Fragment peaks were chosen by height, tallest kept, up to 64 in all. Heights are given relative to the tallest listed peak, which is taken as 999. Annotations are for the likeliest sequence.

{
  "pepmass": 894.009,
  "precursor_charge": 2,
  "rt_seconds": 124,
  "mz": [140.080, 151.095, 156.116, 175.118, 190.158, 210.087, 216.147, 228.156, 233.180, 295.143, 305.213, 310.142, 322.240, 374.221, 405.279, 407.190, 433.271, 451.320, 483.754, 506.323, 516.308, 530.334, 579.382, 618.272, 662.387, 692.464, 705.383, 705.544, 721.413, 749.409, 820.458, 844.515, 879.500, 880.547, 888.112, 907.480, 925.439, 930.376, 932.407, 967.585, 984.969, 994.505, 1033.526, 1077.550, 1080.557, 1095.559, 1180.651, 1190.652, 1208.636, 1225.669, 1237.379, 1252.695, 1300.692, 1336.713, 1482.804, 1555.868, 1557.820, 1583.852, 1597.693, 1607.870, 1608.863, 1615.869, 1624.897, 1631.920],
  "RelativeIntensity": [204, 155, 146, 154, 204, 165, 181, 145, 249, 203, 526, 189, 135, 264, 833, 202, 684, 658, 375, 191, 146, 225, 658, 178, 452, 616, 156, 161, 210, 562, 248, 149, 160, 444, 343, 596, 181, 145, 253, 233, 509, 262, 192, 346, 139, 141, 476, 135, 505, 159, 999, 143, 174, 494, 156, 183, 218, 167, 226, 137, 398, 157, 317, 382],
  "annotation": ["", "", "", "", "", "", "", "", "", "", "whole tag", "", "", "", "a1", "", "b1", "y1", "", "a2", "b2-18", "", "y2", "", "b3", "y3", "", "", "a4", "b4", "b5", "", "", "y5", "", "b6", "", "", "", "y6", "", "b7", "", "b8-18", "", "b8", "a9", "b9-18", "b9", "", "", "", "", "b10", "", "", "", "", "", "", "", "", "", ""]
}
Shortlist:
- [+304.2071]-QTQSASSTLQK[+304.2071] | secure, 99%
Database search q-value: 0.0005; Taxon: Homo sapiens; Order not fixed by the main ion series: T2-Q3

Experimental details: Sample source (organism): Homo sapiens. Protease used: trypsin. How were the spectra acquired? On Orbitrap Astral, using HCD.